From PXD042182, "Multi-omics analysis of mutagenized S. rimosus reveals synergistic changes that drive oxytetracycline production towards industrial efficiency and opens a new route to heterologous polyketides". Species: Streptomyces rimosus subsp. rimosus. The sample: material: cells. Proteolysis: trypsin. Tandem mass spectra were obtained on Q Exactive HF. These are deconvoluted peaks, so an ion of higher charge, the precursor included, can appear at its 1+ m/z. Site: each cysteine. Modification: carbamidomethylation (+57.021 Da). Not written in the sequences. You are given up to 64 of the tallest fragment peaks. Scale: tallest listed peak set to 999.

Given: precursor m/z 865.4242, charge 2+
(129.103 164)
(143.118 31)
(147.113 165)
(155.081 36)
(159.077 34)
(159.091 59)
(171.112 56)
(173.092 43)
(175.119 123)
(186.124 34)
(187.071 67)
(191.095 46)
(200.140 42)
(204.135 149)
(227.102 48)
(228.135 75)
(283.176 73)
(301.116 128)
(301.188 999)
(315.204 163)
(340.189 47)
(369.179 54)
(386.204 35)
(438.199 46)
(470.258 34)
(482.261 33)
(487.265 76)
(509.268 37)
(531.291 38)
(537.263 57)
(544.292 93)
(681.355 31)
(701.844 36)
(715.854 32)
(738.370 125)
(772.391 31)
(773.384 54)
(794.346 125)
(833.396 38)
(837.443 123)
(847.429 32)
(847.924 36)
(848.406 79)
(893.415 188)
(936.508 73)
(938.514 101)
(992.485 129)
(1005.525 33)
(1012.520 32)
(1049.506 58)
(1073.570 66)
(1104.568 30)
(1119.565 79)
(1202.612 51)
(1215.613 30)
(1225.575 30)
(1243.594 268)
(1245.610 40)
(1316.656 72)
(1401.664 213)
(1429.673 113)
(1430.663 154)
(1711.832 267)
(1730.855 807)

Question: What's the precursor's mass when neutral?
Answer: Take the m/z, subtract 1.00728, multiply what remains by 2, and you get 1728.834 Da.

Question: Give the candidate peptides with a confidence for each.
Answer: GENLNEHVVGHGWPGK (almost certain)

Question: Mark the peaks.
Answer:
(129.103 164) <y1-H2O>
(143.118 31) <unassigned>
(147.113 165) <y1>
(155.081 36) <int PG>
(159.077 34) <a2>
(159.091 59) <imm. W>
(171.112 56) <unassigned>
(173.092 43) <unassigned>
(175.119 123) <unassigned>
(186.124 34) <y2-H2O>
(187.071 67) <b2>
(191.095 46) <unassigned>
(200.140 42) <int NL-CO>
(204.135 149) <y2>
(227.102 48) <unassigned>
(228.135 75) <int NL>
(283.176 73) <y3-H2O>
(301.116 128) <b3>
(301.188 999) <y3>
(315.204 163) <unassigned>
(340.189 47) <unassigned>
(369.179 54) <unassigned>
(386.204 35) <unassigned>
(438.199 46) <unassigned>
(470.258 34) <unassigned>
(482.261 33) <unassigned>
(487.265 76) <y4>
(509.268 37) <unassigned>
(531.291 38) <unassigned>
(537.263 57) <unassigned>
(544.292 93) <y5>
(681.355 31) <y6>
(701.844 36) <unassigned>
(715.854 32) <unassigned>
(738.370 125) <y7>
(772.391 31) <y14++>
(773.384 54) <unassigned>
(794.346 125) <b7>
(833.396 38) <unassigned>
(837.443 123) <y8>
(847.429 32) <unassigned>
(847.924 36) <unassigned>
(848.406 79) <unassigned>
(893.415 188) <b8>
(936.508 73) <y9>
(938.514 101) <unassigned>
(992.485 129) <b9>
(1005.525 33) <unassigned>
(1012.520 32) <unassigned>
(1049.506 58) <b10>
(1073.570 66) <y10>
(1104.568 30) <unassigned>
(1119.565 79) <unassigned>
(1202.612 51) <y11>
(1215.613 30) <unassigned>
(1225.575 30) <b12-H2O>
(1243.594 268) <b12>
(1245.610 40) <unassigned>
(1316.656 72) <y12>
(1401.664 213) <a13>
(1429.673 113) <b13>
(1430.663 154) <unassigned>
(1711.832 267) <unassigned>
(1730.855 807) <unassigned>

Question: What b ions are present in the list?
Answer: b2, b3, b7, b8, b9, b10, b12 and b13.

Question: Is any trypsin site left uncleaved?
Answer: The peptide contains none.